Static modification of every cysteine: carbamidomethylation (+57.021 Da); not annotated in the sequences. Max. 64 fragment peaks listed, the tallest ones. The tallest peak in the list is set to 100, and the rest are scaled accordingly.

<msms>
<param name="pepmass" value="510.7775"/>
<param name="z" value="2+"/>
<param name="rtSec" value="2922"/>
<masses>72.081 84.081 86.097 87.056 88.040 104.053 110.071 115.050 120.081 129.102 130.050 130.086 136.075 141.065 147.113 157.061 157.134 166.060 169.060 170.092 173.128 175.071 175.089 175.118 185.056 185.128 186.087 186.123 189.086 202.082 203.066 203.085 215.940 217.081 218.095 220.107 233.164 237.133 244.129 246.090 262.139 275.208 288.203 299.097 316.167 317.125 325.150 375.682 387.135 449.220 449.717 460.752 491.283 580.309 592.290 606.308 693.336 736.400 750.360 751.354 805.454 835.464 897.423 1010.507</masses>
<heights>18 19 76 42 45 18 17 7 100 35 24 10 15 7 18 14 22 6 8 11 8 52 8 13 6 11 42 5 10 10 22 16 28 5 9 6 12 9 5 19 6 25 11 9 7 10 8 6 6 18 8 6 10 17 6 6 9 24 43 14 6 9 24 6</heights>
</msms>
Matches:
1. ANVGVYELR, 99%
Mods: none; Monoisotopic mass: 1019.5400 Da; Mass error: +0.4 ppm; Backbone bonds with an ion: 5 of 8; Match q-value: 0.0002; Precursor neutral mass: 1019.540 Da
Ion assignments: V immonium at 72.081; L/I immonium at 86.097; N immonium at 87.056; Y immonium at 136.075; b2-NH3 at 169.060; y1 at 175.118; b2 at 186.087; y2 at 288.203; b4-NH3 at 325.150; y4 at 580.309; y6 at 736.400; y7 at 835.464

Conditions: enzyme=trypsin. Mass spectrometer Q Exactive HF-X, fragmentation HCD.